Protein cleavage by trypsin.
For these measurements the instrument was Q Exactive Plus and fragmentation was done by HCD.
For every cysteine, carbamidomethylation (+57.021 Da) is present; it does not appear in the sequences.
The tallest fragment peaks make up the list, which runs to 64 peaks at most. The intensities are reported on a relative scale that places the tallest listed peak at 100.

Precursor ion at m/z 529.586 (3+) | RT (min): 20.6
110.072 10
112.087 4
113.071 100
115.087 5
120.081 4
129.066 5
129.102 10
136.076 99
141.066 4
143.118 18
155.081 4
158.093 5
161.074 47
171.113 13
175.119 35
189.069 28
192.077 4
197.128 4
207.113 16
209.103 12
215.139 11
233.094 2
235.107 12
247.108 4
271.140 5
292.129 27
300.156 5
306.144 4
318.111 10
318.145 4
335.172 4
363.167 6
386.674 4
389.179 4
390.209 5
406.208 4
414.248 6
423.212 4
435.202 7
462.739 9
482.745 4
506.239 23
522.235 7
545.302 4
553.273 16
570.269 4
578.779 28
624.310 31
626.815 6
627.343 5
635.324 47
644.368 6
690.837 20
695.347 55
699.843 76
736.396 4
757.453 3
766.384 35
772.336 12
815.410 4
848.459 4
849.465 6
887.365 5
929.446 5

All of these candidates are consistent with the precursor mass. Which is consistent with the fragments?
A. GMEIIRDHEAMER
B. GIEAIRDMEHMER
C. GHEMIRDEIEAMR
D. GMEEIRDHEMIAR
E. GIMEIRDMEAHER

A: GMEIIRDHEAMER. Ion types: b and y; matched: 14 for A, 4 for B, 2 for C, 5 for D and 8 for E.

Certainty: almost certain, 99%
Fragment assignments: 175.119 is y_1; 435.202 is y_3; 506.239 is y_4; 318.145 is y_5²⁺; 772.336 is y_6; 386.674 is y_6²⁺; 887.365 is y_7; 522.235 is y_8²⁺; 578.779 is y_9²⁺; 635.324 is y_10²⁺; 699.843 is y_11²⁺; 189.069 is b_2; 318.111 is b_3; 815.410 is b_7; 158.093 is y_1-NH3; 570.269 is y_9-NH3²⁺; 626.815 is y_10-NH3²⁺; 690.837 is y_11-H2O²⁺; 161.074 is a_2; 110.072 is imm. H; 112.087 is imm. R-NH3
Probably mixed in: GAYAAAYNTR, charge 2, m/z 529.26; its peaks: 129.066 is b_2; 292.129 is b_3; 363.167 is b_4; 390.209 is y_3; 553.273 is y_4; 624.310 is y_5; 695.347 is y_6; 766.384 is y_7; 929.446 is y_8